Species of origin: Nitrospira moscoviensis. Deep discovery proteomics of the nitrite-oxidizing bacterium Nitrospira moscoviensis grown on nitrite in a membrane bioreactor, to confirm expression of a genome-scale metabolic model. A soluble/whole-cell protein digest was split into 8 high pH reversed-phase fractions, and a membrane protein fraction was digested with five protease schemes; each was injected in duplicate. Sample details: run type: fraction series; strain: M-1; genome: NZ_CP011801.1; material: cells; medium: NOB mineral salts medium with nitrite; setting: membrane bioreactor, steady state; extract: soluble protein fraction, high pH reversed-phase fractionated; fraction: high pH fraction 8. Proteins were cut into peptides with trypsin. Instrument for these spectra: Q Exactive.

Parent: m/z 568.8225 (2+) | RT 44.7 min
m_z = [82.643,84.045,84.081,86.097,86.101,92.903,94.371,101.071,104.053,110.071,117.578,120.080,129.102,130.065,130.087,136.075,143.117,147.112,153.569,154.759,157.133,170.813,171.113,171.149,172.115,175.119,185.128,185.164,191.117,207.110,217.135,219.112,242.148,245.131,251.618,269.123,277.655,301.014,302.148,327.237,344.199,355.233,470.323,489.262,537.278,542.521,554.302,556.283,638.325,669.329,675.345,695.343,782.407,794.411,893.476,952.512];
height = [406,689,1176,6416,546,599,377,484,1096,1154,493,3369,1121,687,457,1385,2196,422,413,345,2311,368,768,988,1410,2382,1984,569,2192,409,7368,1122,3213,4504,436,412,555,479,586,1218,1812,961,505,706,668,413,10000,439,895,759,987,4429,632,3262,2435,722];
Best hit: ALGIIDPGPQR (very strong)
Molecular formula: C50H85N15O15
Monoisotopic mass: 1135.6350 Da
Precursor error: -4.0 ppm
Share of listed intensity explained: 38%
Cleavages seen: 6 of 10
Source protein: DUF4340 domain-containing protein (NITMOv2_1172, A0A0K2G9H5)
Protein's organism: Nitrospira moscoviensis
Fragment ions: Imm-Q-NH3 84.045, Imm-L/I 86.097, Imm-Q 101.071, a2 157.133, y1 175.119, b2 185.128, b3 242.148, y5^2 277.655, a4 327.237, b4 355.233, y5-NH3 537.278, y5 554.302, y6 669.329, y7 782.407, y9 952.512
Further peaks fit a co-eluting peptide: MIVVGASAYAR (2+), giving b2 245.131, b3 344.199, y6 638.325, y7 695.343, y8 794.411, y9 893.476